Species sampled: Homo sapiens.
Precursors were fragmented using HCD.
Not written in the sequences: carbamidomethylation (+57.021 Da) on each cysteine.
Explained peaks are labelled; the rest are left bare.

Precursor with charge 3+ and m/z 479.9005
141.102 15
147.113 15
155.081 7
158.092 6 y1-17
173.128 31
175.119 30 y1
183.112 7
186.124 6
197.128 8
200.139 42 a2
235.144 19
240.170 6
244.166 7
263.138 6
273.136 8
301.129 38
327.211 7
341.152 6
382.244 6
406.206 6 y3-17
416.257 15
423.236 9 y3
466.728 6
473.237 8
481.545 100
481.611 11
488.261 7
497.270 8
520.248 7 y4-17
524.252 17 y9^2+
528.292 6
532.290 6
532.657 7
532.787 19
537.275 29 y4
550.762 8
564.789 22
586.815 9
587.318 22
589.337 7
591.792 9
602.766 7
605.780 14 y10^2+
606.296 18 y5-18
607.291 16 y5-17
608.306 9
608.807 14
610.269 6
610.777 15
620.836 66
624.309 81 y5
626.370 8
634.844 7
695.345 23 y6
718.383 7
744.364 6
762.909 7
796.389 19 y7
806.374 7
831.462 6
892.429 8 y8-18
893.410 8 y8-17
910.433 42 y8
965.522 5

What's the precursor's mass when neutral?
Multiplying (m/z − 1.00728) by 3 gives a neutral mass of 1436.680 Da.

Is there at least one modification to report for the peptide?
None to report.

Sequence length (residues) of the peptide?
Peptide length = 12 residues.

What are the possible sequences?
NIYHNTASNTFR (0.99)

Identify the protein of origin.
Ena/VASP-like protein (EVL, Q9UI08), residues 37 to 48.

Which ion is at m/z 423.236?
m/z 423.236, ion y3, the last 3 residues (TFR), charge 1+.

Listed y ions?
y1, y3, y4, y5, y6, y7, y8, y9 and y10.

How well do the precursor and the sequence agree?
m/z (calc) = 479.9005; error = 0.0 ppm.